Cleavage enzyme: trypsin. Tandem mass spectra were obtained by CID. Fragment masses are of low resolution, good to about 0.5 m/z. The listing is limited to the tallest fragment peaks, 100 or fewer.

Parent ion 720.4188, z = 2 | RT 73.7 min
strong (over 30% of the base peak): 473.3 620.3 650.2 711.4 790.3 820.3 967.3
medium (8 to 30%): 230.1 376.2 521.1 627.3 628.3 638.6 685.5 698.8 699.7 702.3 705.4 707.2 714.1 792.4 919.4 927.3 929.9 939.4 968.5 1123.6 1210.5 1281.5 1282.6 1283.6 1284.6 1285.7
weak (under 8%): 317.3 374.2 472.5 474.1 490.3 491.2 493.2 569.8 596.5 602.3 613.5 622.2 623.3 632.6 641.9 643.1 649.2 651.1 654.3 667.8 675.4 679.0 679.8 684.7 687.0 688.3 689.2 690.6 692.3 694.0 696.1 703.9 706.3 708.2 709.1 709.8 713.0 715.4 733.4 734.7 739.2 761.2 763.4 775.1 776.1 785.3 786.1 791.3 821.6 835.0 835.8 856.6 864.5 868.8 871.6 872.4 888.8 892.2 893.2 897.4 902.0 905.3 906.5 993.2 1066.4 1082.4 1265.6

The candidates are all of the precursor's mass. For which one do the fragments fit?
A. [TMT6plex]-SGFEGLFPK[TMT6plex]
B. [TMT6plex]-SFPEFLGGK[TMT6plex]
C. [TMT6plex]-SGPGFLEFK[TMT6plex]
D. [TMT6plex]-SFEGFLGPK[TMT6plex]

Option A. In terms of matched b and y ions, the counts are 15 for A, 5 for B, 6 for C and 8 for D.

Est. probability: 0.99
Peak labels:
m/z 374.2: b2
m/z 376.2: y1
m/z 473.3: y2
m/z 474.1: y2 13C
m/z 493.2: a3
m/z 521.1: b3
m/z 602.3: y3-H2O
m/z 620.3: y3
m/z 622.2: a4
m/z 650.2: b4
m/z 651.1: b4 13C
m/z 689.2: b5-H2O
m/z 707.2: b5
m/z 708.2: b5 13C
m/z 711.4: parent-H2O++
m/z 733.4: y4
m/z 790.3: y5
m/z 791.3: y5 13C
m/z 820.3: b6
m/z 919.4: y6
m/z 939.4: a7
m/z 967.3: b7
m/z 968.5: b7 13C
m/z 1066.4: y7
m/z 1123.6: y8